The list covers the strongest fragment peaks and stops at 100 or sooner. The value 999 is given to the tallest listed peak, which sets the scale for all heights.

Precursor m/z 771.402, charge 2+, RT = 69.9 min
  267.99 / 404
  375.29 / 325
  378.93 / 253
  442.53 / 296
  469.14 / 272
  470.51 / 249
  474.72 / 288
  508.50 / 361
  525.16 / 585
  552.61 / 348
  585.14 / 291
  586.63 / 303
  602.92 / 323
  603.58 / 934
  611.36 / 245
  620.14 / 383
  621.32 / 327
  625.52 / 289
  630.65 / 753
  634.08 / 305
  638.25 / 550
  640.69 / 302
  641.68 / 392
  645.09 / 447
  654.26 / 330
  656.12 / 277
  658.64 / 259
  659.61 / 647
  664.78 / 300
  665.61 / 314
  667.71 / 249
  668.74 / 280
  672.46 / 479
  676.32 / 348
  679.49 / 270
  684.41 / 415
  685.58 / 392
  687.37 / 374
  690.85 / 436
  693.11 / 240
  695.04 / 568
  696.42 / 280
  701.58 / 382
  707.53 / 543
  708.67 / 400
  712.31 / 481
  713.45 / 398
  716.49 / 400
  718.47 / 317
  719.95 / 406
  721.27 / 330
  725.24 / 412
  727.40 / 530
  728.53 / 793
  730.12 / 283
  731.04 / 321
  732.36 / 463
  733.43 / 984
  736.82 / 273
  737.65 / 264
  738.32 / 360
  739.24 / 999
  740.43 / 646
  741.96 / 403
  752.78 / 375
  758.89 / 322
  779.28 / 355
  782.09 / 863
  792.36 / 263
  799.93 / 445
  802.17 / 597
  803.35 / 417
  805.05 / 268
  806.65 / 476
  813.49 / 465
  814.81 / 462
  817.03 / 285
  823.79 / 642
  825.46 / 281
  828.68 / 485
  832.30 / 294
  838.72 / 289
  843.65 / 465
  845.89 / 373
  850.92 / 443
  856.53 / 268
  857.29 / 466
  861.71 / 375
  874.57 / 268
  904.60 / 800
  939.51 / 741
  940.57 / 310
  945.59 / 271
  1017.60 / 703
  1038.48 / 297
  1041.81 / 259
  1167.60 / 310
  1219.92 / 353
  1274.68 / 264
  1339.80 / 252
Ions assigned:
b(2)+	267.99
y(3)+	375.29
b(8)++	470.51
b(4)+	525.16
y(5)+	603.58
y(6)+	732.36
b(7)-H2O+	792.36
y(8)+	904.60
b(8)+	939.51
b(8)+ isotope	940.57
y(9)+	1017.60
b(9)+	1038.48
b(10)+	1167.60
y(11)+	1274.68
Rank 1: (pyro)-QRQELTAEVETVR
Certainty: 0.99
Modified residues: cyclisation to pyroglutamate on the N-terminus; Chemical formula: C64H108N20O24; Intensity explained: 16%; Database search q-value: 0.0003; Neutral mass: 1540.789 Da

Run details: Organisms in this study: Triticum aestivum and [Pennisetum] glaucum subsp. monodii. Recorded for this sample: extract: total protein, SDS-PAGE pre-fractionated, in-gel tryptic digest. Digestion was done with trypsin. Fragmentation by CID; spectra measured on LTQ Orbitrap Elite. Low-resolution MS/MS; allow 0.5 m/z on fragment masses.